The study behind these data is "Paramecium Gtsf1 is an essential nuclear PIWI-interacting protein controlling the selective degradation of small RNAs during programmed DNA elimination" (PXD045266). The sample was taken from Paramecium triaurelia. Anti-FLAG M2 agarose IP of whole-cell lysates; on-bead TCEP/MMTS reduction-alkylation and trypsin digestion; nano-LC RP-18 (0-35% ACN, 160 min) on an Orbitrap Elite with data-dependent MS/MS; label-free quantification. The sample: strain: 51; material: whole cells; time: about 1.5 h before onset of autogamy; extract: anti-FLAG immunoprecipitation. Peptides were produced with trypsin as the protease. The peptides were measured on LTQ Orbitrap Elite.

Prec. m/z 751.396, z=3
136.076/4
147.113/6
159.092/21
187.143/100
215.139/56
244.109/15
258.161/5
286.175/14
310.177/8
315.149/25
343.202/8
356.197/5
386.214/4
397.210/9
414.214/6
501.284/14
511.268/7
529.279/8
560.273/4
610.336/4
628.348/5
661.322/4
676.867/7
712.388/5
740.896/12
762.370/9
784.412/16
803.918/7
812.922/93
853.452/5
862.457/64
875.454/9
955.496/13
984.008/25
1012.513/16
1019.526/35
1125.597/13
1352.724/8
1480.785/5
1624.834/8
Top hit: TLAGWVGSGAGGIIHLTTYSYK (99%)
Modifications: none; Theoretical neutral mass: 2251.1637 Da; Matched intensity: 94%; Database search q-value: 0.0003; Stretches of unproven order: T1-L2, G11-I13
Fragment ions: y1 147.113, y2 310.177, y3 397.210, y4 560.273, y5 661.322, y6 762.370, y7 875.454, y8 1012.513, y9 1125.597, y12 1352.724, y12++ 676.867, y13++ 712.388, y14 1480.785, y14++ 740.896, y15++ 784.412, y16 1624.834, y16++ 812.922, y17++ 862.457, y18++ 955.496, y19++ 984.008, y20++ 1019.526, b2 215.139, b3 286.175, b4 343.202, b5 529.279, b6 628.348, y16-H2O++ 803.918, y17-H2O++ 853.452, b5-H2O 511.268, b6-H2O 610.336, a2 187.143, a5 501.284, int GW 244.109, int AGWV 414.214, Y immonium 136.076, W immonium 159.092